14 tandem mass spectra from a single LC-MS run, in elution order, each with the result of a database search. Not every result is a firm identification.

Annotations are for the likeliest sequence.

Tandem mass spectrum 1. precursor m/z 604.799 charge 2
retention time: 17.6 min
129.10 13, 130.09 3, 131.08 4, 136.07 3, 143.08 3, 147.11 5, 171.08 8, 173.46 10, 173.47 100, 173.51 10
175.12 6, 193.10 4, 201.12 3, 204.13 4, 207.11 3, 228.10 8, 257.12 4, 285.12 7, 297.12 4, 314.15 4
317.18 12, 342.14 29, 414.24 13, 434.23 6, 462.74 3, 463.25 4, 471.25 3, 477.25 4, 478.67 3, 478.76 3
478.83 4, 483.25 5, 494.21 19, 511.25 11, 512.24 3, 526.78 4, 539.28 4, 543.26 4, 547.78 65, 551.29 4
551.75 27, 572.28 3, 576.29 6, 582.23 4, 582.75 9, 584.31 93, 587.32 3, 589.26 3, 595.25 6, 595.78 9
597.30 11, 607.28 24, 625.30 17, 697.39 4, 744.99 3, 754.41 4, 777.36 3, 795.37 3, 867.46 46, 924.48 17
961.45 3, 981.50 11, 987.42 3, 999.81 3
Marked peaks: y6 = 584.31, y12²⁺ = 547.78, y9 = 867.46, b5 = 342.14, b8-H2O = 607.28, b8 = 625.30, y10 = 924.48, y4 = 414.24, y1-H2O = 129.10, y3 = 317.18, y11 = 981.50, a8 = 597.30, int. P[+15.9949]GGP[+15.9949]GL = 511.25, b3 = 228.10, int. GP[+15.9949] = 171.08, b4 = 285.12, y13²⁺ = 576.29, y9²⁺ = 434.23, y1 = 147.11, y7 = 697.39, a4 = 257.12, y8 = 754.41, a5 = 314.15, y2 = 204.13, y10²⁺ = 462.74, y5 = 471.25, b10 = 795.37, y1-NH3 = 130.09, int. GP[+15.9949]-CO = 143.08, b10-H2O = 777.36
Peptide: GGP[+15.9949]GGP[+15.9949]GLP[+15.9949]GPP[+15.9949]GK
ID confidence: 75%
Also possible: another sequence or form - 25%
Observed mass: 1207.583 Da

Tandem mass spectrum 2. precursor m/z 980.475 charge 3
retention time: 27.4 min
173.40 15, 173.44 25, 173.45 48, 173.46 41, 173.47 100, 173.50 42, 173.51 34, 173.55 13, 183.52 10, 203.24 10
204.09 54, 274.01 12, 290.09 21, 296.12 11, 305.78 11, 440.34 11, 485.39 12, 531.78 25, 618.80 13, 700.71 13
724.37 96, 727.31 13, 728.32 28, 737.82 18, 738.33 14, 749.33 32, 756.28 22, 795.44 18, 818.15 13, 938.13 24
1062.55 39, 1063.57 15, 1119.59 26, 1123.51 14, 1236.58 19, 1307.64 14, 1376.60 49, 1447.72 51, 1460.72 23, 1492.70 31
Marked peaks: y16²⁺ = 724.37, y16 = 1447.72, y11 = 1062.55, b17 = 1492.70, y12 = 1119.59, y11²⁺ = 531.78, b14 = 1236.58, y8 = 795.44, b17-NH3²⁺ = 738.33, b15 = 1307.64, b13 = 1123.51, b14²⁺ = 618.80
Peptide: GAP[+15.9949]GEKGEGGPP[+15.9949]GIAGQP[+15.9949]GGTGPP[+15.9949]GPP[+15.9949]GPQGVK
ID confidence: 30%
Also possible: another sequence or form - 70%
Observed mass: 2938.403 Da

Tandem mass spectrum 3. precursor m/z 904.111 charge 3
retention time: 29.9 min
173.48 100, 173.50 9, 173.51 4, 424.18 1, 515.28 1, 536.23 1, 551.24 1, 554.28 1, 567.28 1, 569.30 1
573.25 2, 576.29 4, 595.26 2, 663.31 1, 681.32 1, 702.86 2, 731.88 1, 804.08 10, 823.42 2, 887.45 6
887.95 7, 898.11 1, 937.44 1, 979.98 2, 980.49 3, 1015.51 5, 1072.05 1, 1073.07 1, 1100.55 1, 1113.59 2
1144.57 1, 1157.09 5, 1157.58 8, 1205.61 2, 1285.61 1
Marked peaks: y25²⁺ isotope = 1157.58, y19²⁺ isotope = 887.95, y19²⁺ = 887.45, y22²⁺ = 1015.51, y25²⁺ = 1157.09, y21²⁺ isotope = 980.49, y21²⁺ = 979.98, y26²⁺ = 1205.61, y14²⁺ = 702.86, y24²⁺ = 1100.55, y11²⁺ = 569.30, b11 = 937.44, b8-H2O = 663.31, parent-H2O³⁺ = 898.11, y23²⁺ = 1072.05, b8 = 681.32
Peptide: GEGGPP[+15.9949]GIAGQPGGTGPP[+15.9949]GPP[+15.9949]GPQGVKGER
ID confidence: 30%
Also possible: another sequence or form - 70%
Observed mass: 2709.311 Da

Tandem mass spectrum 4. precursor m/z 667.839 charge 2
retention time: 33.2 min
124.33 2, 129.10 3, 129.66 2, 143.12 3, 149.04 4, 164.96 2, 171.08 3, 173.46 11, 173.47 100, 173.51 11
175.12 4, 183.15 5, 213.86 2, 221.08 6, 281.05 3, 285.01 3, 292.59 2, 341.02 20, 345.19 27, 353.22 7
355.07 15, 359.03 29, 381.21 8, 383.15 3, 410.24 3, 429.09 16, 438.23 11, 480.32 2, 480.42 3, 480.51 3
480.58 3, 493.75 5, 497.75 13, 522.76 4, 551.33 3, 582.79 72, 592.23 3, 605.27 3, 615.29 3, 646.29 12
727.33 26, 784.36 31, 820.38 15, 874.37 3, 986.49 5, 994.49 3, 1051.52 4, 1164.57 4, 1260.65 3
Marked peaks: y12²⁺ = 582.79, y8 = 784.36, y3 = 345.19, y7 = 727.33, y10²⁺ = 497.75, b5 = 438.23, int. LP[+15.9949]GP = 381.21, y11 = 1051.52, y1 = 175.12, y12 = 1164.57, a5 = 410.24, y10 = 994.49, a2 = 143.12, int. PP[+15.9949]GD = 383.15
Peptide: GLP[+15.9949]GPIGPP[+15.9949]GDP[+15.9949]GR
ID confidence: 70%
Also possible: GLP[+15.9949]GPIGP[+15.9949]PGDP[+15.9949]GR - 5%; another sequence or form - 25%
Same sequence; the site is what is uncertain.
Observed mass: 1333.663 Da

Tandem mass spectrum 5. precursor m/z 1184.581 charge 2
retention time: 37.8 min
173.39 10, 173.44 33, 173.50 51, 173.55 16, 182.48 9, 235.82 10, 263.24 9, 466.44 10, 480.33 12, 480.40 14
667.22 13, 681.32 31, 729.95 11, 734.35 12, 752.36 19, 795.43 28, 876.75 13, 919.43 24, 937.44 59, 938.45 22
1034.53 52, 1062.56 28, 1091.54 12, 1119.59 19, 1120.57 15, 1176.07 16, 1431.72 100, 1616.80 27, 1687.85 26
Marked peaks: y16 = 1431.72, b11 = 937.44, y23²⁺ = 1034.53, b8 = 681.32, y11 = 1062.56, y8 = 795.43, y18 = 1616.80, y19 = 1687.85, b11-H2O = 919.43, b9 = 752.36, y12 = 1119.59, parent-NH3²⁺ = 1176.07, y25²⁺ = 1091.54, b9-H2O = 734.35
Peptide: GEGGPP[+15.9949]GIAGQPGGTGPP[+15.9949]GPP[+15.9949]GPQGVK
ID confidence: 30%
Also possible: another sequence or form - 70%
Observed mass: 2367.147 Da

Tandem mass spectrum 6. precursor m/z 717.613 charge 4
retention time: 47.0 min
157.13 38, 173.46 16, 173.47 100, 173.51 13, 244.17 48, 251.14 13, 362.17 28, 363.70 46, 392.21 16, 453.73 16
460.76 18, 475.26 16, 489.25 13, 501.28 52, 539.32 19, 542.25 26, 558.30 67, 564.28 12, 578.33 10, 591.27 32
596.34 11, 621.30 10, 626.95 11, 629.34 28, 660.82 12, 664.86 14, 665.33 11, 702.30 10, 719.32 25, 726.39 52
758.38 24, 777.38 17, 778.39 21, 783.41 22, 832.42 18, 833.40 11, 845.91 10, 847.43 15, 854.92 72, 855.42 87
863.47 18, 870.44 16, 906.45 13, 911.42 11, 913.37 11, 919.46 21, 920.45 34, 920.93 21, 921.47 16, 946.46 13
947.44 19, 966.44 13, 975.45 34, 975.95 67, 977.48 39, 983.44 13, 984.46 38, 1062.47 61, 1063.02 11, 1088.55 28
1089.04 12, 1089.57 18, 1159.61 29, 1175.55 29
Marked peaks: y19²⁺ isotope = 855.42, y19²⁺ = 854.92, y6 = 558.30, y8 = 726.39, y5 = 501.28, a3 = 244.17, y8²⁺ = 363.70, b14 = 1159.61, y7 = 629.34, y9 = 783.41, b6 = 539.32, b10 = 863.47, y10 = 870.44, y9²⁺ = 392.21, y5²⁺ = 251.14, b7 = 596.34, b25-NH3²⁺ = 1063.02, b7-H2O = 578.33, y19-H2O²⁺ = 845.91
Peptide: GLTGPIGPP[+15.9949]GPAGAPGDKGETGPSGPAGPTGAR
ID confidence: 35%
Also possible: another sequence or form - 65%
Observed mass: 2866.423 Da

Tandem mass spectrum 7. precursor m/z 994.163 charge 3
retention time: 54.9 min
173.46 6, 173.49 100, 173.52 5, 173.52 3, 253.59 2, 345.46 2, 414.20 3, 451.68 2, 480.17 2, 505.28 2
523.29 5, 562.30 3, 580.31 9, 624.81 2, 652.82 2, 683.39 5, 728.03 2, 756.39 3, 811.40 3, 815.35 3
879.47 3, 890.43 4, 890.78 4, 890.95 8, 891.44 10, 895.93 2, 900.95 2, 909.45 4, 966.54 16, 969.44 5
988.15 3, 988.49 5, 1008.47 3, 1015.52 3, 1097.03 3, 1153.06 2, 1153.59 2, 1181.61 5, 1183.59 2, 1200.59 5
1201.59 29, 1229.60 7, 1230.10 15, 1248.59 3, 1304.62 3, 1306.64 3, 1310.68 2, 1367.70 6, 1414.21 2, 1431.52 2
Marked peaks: y10 = 966.54, y27²⁺ isotope = 1230.10, y19²⁺ isotope = 891.44, b7 = 580.31, y19²⁺ = 890.95, y27²⁺ = 1229.60, y15 = 1367.70, parent-NH3³⁺ = 988.49, y13 = 1181.61, y7 = 683.39, b6 = 523.29, b14 = 1200.59, b12 = 1015.52, b7-H2O = 562.30, int. P[+15.9949]GDK = 414.20, parent-H2O³⁺ = 988.15, b6-H2O = 505.28, b14-NH3 = 1183.59, y14 = 1310.68
Peptide: GPTGPIGPP[+15.9949]GPAGQP[+15.9949]GDKGESGAP[+15.9949]GLP[+15.9949]GIAGPR
ID confidence: 30%
Also possible: another sequence or form - 70%
Observed mass: 2979.467 Da

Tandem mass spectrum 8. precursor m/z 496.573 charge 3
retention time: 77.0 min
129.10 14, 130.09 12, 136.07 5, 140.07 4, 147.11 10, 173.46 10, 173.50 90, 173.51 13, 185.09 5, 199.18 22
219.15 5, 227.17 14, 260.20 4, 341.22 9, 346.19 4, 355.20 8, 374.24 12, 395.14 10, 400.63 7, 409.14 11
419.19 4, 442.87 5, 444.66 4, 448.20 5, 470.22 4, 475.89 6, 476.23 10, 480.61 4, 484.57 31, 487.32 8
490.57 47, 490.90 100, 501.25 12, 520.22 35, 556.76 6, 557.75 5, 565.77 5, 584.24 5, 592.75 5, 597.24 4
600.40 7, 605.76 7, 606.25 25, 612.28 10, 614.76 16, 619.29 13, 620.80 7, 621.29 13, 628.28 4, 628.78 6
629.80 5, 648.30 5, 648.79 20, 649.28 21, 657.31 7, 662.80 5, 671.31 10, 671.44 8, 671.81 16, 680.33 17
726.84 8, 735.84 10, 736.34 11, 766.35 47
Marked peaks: parent-NH3³⁺ = 490.90, parent-H2O³⁺ = 490.57, y11²⁺ = 680.33, y11-NH3²⁺ = 671.81, y1-H2O = 129.10, y10-NH3²⁺ = 621.29, y3 = 374.24, y8²⁺ = 501.25, y1-NH3 = 130.09, y1 = 147.11, y11-H2O²⁺ = 671.31, int. LLN = 341.22, y4 = 487.32, y6 = 671.44, y10-H2O²⁺ = 620.80, y5 = 600.40, y9-H2O²⁺ = 556.76, y10²⁺ = 629.80, y9²⁺ = 565.77, imm Y = 136.07, y2 = 260.20
Peptide: QTQEYEALLNIK and a calcium ion in place of two protons (+37.947 Da), position not fixed by the fragments
ID confidence: 90%
Observed mass: 1486.697 Da

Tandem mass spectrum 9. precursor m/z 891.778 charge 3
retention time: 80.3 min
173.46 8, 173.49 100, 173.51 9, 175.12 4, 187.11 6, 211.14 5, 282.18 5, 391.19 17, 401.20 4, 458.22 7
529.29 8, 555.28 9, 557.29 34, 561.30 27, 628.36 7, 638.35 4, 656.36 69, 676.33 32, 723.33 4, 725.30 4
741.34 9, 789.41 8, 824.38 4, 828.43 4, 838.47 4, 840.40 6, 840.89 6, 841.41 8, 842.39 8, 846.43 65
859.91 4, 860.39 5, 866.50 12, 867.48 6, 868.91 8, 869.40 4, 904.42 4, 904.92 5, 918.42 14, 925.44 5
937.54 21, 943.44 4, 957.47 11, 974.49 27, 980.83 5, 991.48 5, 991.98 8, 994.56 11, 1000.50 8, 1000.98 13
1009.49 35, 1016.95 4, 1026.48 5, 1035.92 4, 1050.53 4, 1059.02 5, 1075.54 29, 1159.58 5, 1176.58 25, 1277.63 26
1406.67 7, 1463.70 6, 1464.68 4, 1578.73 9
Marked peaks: b6 = 656.36, y8 = 846.43, y20²⁺ = 1009.49, b5 = 557.29, y6 = 676.33, y10 = 1075.54, y9 = 974.49, y5 = 561.30, y12 = 1277.63, y11 = 1176.58, b9 = 937.54, y3 = 391.19, y20-NH3²⁺ = 1000.98, b8 = 866.50, y9-NH3 = 957.47, b10 = 994.56, y15 = 1578.73, int. PLAGTD = 555.28, y7 = 789.41, b17-H2O²⁺ = 841.41, y17²⁺ = 868.91, b4 = 458.22, a6 = 628.36, y13 = 1406.67, a2 = 187.11, y14 = 1463.70, y17-NH3²⁺ = 860.39, y18²⁺ isotope = 904.92, y21²⁺ = 1059.02, int. PLA = 282.18, int. PL = 211.14, y18²⁺ = 904.42, y1 = 175.12, b3 = 401.20, b6-H2O = 638.35
Peptide: VDK[+58.0055]GVVPLAGTDGETTTQGLDGLSER
ID confidence: 70%
Also possible: another sequence or form - 30%
Observed mass: 2672.312 Da

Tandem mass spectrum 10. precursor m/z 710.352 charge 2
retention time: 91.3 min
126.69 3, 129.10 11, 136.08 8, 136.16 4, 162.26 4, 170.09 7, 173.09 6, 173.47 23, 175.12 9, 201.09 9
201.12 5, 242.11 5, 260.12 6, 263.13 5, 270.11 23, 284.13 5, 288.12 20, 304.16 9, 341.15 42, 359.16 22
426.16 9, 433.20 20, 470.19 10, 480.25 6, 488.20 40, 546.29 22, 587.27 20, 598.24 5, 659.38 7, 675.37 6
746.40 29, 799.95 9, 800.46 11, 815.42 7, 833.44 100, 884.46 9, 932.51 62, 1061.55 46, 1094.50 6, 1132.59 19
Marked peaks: y7 = 833.44, y8 = 932.51, y9 = 1061.55, b4-H2O = 341.15, b5 = 488.20, y6 = 746.40, b3-H2O = 270.11, b4 = 359.16, y4 = 546.29, y3 = 433.20, b3 = 288.12, b6 = 587.27, y10 = 1132.59, int. AE = 201.09, y1 = 175.12, y2 = 304.16, int. TA = 173.09, a3 = 260.12, int. SI = 201.12
Peptide: [+27.9949]-TGTAEVSSILEER
ID confidence: 85%
Also possible: another sequence or form - 15%
Modifications: formylation on the N-terminus
Matched intensity: 76%
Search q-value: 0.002
Observed mass: 1418.689 Da

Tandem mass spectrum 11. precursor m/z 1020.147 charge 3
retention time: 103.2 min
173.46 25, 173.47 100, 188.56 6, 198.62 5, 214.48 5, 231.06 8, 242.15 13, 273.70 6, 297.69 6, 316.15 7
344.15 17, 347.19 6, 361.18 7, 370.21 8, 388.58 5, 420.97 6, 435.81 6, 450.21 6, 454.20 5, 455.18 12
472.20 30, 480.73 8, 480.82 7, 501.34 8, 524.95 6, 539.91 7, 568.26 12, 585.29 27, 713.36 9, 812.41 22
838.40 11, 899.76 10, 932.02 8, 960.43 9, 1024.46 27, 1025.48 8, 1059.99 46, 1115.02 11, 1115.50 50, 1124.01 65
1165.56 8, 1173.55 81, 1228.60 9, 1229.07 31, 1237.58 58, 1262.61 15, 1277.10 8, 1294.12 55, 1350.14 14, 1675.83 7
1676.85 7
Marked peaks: y20²⁺ = 1173.55, y19²⁺ = 1124.01, y21²⁺ = 1237.58, y22²⁺ = 1294.12, y19-NH3²⁺ = 1115.50, y18²⁺ = 1059.99, y21-NH3²⁺ = 1229.07, b4 = 472.20, b5 = 585.29, y17²⁺ = 1024.46, b7 = 812.41, b3 = 344.15, y10 = 1262.61, int. LQ = 242.15, b4-NH3 = 455.18, b5-NH3 = 568.26, y19-H2O²⁺ = 1115.02, y14²⁺ = 838.40, b6 = 713.36, y4 = 501.34, b2 = 231.06, int. QLQ = 370.21, a3 = 316.15, b4-H2O = 454.20
Peptide: N[+0.9840]DLQLQVQAEQDNLADAEERC[+58.0055]DQLIK
ID confidence: 90%
Modifications: deamidation on N1 and carboxymethylation on C21
Matched intensity: 67%
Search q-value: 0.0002
Observed mass: 3057.419 Da

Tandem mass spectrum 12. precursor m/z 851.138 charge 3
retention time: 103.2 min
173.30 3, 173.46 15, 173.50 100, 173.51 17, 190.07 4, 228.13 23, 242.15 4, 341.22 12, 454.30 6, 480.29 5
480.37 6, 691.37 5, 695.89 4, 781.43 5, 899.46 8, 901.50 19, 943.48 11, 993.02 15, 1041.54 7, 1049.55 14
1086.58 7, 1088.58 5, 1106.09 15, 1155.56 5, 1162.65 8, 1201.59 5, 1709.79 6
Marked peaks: b2 = 228.13, y8 = 901.50, y19²⁺ = 993.02, y21²⁺ = 1106.09, y20²⁺ = 1049.55, b3 = 341.22, y18²⁺ = 943.48, y22²⁺ = 1162.65, y17-NH3²⁺ = 899.46, y10 = 1086.58, b4 = 454.30, y6 = 691.37, y11 = 1201.59, int. GAI = 242.15
Peptide: LNIIIVAEGAIDKN[+0.9840]GQPITSENIK
ID confidence: 85%
Also possible: another sequence or form - 15%
Modifications: deamidation on N14
Matched intensity: 45%
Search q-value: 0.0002
Observed mass: 2550.392 Da

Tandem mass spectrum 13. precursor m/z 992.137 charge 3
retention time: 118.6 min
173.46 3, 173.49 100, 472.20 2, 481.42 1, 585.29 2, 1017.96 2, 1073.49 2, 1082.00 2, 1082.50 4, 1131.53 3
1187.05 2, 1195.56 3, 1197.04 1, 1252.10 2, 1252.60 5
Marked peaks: y22²⁺ isotope = 1252.60, y19²⁺ isotope = 1082.50, y20²⁺ = 1131.53, y21²⁺ = 1195.56, y22²⁺ = 1252.10, y18²⁺ = 1017.96, y21-NH3²⁺ = 1187.05, y19²⁺ = 1082.00, b5 = 585.29, y19-NH3²⁺ = 1073.49, b4 = 472.20
Peptide: N[+0.9840]DLQLQVQAEADSLADAEERC[+58.0055]DQLIK
ID confidence: 50%
Also possible: NDLQ[+0.9840]LQVQAEADSLADAEERC[+58.0055]DQLIK - 5%; another sequence or form - 45%
Same sequence; the site is what is uncertain.
Observed mass: 2973.389 Da

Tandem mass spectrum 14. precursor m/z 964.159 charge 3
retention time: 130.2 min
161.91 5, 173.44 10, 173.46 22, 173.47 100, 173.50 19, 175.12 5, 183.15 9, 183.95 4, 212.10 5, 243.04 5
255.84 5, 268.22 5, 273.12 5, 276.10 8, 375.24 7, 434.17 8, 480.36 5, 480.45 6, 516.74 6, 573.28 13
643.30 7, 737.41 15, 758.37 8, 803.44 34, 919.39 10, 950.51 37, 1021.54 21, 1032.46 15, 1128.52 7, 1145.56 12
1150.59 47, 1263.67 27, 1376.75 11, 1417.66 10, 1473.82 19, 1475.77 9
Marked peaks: y10 = 1150.59, y8 = 950.51, y7 = 803.44, y11 = 1263.67, y9 = 1021.54, y13 = 1473.82, y13²⁺ = 737.41, b9 = 1032.46, b10 = 1145.56, y12 = 1376.75, b8 = 919.39, b13 = 1417.66, b4 = 434.17, b2 = 276.10, y3 = 375.24, b10-NH3 = 1128.52, int. SAN = 273.12, b2-CH4SO = 212.10, y1 = 175.12
Peptide: M[+15.9949]QGTLEDQIISANPLLEAFGNAK[+58.0055]TVR
ID confidence: 70%
Also possible: another sequence or form - 30%
Observed mass: 2889.455 Da

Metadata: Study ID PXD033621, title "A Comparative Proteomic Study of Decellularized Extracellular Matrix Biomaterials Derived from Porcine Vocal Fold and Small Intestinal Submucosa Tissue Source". The sample was sourced from Sus scrofa. The study compares the proteomes of decellularized extracellular matrix (dECM) biomaterials from two porcine tissue sources. Native vocal fold tissue, vocal fold dECM, and a commercial small intestinal submucosa dECM were each analysed in six runs. The protein sample was treated with trypsin for digestion. Mass spectrometer used: Orbitrap Fusion.